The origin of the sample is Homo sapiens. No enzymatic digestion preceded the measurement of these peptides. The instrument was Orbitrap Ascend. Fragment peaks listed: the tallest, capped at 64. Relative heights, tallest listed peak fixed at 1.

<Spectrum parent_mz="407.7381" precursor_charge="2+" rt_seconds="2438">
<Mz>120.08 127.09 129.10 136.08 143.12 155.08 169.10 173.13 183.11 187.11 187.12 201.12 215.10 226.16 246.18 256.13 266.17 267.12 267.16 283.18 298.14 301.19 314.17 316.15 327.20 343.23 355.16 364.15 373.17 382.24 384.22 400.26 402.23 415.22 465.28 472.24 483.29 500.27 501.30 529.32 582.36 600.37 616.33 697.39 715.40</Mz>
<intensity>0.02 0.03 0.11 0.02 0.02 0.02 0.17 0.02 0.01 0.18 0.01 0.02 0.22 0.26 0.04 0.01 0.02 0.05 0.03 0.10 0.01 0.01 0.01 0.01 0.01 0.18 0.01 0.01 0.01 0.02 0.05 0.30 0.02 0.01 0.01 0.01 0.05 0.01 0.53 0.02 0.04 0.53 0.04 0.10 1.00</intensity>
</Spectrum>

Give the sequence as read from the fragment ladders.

For the precursor at m/z 407.7381 in charge state 2+, the neutral mass is 813.462 Da.

y ladder from the C-terminus, baseline water + proton = 19.018:
y2 246.18: +227.16 = maybe K + V; order not shown
y3 343.23: +97.05 = P
y4 400.26: +57.03 = G
y5 501.30: +101.04 = T
y6 600.37: +99.07 = V
y7 715.40: +115.03 = D
The whole peptide (MH+) lies 99.07 above the last y ion, matching V

In the b series, reading runs from the N-terminus and begins at a proton (1.007):
b2 215.10: +214.09 = maybe D + V; order not shown
b3 314.17: +99.07 = V
b4 415.22: +101.05 = T
b5 472.24: +57.02 = G
b7 697.39: +225.15 = maybe K + P; order not shown
Last b -> MH+ - H2O (whole peptide): 99.07 = V

b 697.39 plus y 246.18 differs from the neutral mass plus two protons by 128.09 = K

The matched peptide reads VDVTGPKV and has a calculated mass of 813.460 Da.

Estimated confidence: high
Peak assignments:
127.09	internal GP-CO
155.08	internal GP
173.13	internal VT-CO
183.11	internal VT-H2O
187.11	a2+
201.12	internal VT
215.10	b2+
226.16	internal PK
246.18	y2+
256.13	internal TGP
283.18	internal GPK
298.14	internal DVT-H2O
314.17	b3+
316.15	internal DVT
343.23	y3+
373.17	internal DVTG
382.24	y4-H2O+
384.22	internal TGPK
400.26	y4+
415.22	b4+
472.24	b5+
483.29	y5-H2O+
501.30	y5+
582.36	y6-H2O+
600.37	y6+
697.39	b7+
715.40	y7+